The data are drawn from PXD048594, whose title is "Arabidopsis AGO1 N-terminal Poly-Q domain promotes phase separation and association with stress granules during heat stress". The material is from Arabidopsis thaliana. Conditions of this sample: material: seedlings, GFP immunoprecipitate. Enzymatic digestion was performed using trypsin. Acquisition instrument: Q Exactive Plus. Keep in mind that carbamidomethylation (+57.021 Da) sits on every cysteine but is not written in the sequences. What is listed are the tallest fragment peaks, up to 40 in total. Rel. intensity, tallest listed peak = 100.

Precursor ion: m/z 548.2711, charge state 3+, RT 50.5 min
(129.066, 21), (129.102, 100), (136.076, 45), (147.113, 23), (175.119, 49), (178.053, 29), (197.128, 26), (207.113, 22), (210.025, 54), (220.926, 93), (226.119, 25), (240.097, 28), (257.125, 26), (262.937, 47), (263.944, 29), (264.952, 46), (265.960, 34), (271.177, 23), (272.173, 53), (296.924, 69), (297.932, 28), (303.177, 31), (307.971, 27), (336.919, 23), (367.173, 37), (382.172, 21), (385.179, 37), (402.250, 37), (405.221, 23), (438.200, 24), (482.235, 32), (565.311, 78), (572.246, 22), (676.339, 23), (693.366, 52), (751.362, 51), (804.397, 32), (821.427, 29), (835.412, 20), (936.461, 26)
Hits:
1) QQQPPQDQQYVQR: 99%
Molecular formula: C69H107N23O24 | Calculated mass: 1641.7859 Da | Error: +3.4 ppm | Explained intensity: 39% | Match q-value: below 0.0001 | Source protein: DEAD-box ATP-dependent RNA helicase 12 (RH12, Q9M2E0) | Protein's organism: Arabidopsis thaliana | Observed mass: 1641.791 Da | Residues the ladder does not order: P5-Q6
Peak labels:
(129.066, 21) = unknown, (129.102, 100) = unknown, (136.076, 45) = Y immonium, (147.113, 23) = unknown, (175.119, 49) = y1, (178.053, 29) = unknown, (197.128, 26) = unknown, (207.113, 22) = unknown, (210.025, 54) = unknown, (220.926, 93) = unknown, (226.119, 25) = unknown, (240.097, 28) = b2-NH3, (257.125, 26) = b2, (262.937, 47) = unknown, (263.944, 29) = unknown, (264.952, 46) = unknown, (265.960, 34) = unknown, (271.177, 23) = unknown, (272.173, 53) = unknown, (296.924, 69) = unknown, (297.932, 28) = unknown, (303.177, 31) = y2, (307.971, 27) = unknown, (336.919, 23) = unknown, (367.173, 37) = b3-H2O, (382.172, 21) = unknown, (385.179, 37) = b3, (402.250, 37) = y3, (405.221, 23) = unknown, (438.200, 24) = internal PPQD, (482.235, 32) = b4, (565.311, 78) = y4, (572.246, 22) = unknown, (676.339, 23) = y5-NH3, (693.366, 52) = y5, (751.362, 51) = unknown, (804.397, 32) = y6-NH3, (821.427, 29) = y6, (835.412, 20) = unknown, (936.461, 26) = y7